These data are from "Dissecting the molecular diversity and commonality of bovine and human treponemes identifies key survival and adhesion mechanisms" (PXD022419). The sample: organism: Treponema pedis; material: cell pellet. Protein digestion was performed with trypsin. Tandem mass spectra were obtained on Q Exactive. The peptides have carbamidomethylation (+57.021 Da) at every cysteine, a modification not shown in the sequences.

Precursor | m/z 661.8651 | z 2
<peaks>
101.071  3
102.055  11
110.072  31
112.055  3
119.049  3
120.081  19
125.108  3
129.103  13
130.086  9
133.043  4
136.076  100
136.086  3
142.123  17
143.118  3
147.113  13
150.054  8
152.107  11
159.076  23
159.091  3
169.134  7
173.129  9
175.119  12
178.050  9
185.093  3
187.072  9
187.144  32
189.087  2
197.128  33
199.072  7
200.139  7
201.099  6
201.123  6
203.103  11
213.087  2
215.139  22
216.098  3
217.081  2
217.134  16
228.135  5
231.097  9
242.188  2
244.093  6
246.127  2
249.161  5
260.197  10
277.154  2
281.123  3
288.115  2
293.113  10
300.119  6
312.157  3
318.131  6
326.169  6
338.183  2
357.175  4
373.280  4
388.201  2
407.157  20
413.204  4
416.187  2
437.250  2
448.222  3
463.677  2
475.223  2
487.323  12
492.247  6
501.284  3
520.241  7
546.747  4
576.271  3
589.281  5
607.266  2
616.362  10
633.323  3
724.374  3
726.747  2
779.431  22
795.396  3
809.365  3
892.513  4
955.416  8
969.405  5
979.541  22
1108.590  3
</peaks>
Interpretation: LTESLYENIIK
Posterior probability: 0.99
Could also be: nothing close
PTMs: none
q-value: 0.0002
Source protein: Tex protein (TPE_1888, S5ZP07)
Location: 95-105
Observed mass: 1321.716 Da
Peak annotations: 136.076 -> imm. Y, 197.128 -> b2-H2O, 187.144 -> a2, 215.139 -> b2, 979.541 -> y8, 779.431 -> y6, 407.157 -> internal YEN, 129.103 -> y1-H2O, 147.113 -> y1, 487.323 -> y4, 102.055 -> imm. E, 203.103 -> internal TE-CO, 260.197 -> y2, 616.362 -> y5, 293.113 -> internal YE, 173.129 -> internal SL-CO, 130.086 -> y1-NH3, 231.097 -> internal TE, 200.139 -> internal NI-CO, 199.072 -> internal ES-H2O, 520.241 -> internal LYEN, 326.169 -> b3-H2O, 300.119 -> internal TES-H2O, 201.123 -> internal SL, 318.131 -> internal TES, 244.093 -> internal EN, 249.161 -> internal LY-CO, 228.135 -> internal NI, 357.175 -> internal ENI, 413.204 -> b4-H2O, 373.280 -> y3, 892.513 -> y7, 216.098 -> internal EN-CO, 1108.590 -> y9, 213.087 -> internal TE-H2O, 217.081 -> internal ES, 242.188 -> y2-H2O, 277.154 -> internal LY, 189.087 -> internal ES-CO